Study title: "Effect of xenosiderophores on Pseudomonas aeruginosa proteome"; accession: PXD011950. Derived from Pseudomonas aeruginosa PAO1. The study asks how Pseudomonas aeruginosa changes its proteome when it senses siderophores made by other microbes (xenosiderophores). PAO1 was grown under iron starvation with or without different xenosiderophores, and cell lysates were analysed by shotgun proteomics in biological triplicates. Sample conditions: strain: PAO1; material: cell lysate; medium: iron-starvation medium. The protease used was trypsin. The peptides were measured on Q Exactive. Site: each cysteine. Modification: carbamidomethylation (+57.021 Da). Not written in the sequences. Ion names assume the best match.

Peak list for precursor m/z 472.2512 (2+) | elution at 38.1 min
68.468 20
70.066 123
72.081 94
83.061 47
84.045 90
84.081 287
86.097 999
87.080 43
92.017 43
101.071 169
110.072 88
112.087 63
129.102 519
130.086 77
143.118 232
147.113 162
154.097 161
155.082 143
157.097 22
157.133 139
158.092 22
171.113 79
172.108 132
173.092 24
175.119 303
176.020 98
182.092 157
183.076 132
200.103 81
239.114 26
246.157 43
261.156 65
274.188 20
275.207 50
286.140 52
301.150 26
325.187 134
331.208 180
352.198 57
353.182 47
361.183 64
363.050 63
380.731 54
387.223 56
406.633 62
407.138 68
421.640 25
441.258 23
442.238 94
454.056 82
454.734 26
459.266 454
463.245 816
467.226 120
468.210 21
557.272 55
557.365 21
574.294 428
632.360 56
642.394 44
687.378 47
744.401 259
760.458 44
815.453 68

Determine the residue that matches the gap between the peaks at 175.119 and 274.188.
gap=99.069; residue=valine (V); residue mass=99.068

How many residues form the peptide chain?
The peptide has 9 residues.

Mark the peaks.
175.119 -> y1; 274.188 -> y2; 331.208 -> y3; 459.266 -> y4; 574.294 -> y5; 687.378 -> y6; 744.401 -> y7; 200.103 -> b2; 158.092 -> y1-NH3; 441.258 -> y4-H2O; 442.238 -> y4-NH3; 557.272 -> y5-NH3; 182.092 -> b2-H2O; 183.076 -> b2-NH3; 239.114 -> b3-H2O; 352.198 -> b4-H2O; 353.182 -> b4-NH3; 467.226 -> b5-H2O; 468.210 -> b5-NH3; 101.071 -> a1; 172.108 -> a2; 463.245 -> p-H2O^2; 129.102 -> int(GV-CO); 143.118 -> int(GL-CO); 157.097 -> int(GV); 171.113 -> int(GL); 286.140 -> int(GLD); 72.081 -> V immonium; 84.045 -> Q-NH3 immonium; 86.097 -> L/I immonium; 112.087 -> R-NH3 immonium

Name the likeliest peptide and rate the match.
QAGLDQGVR
Certainty: high

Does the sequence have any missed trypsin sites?
None.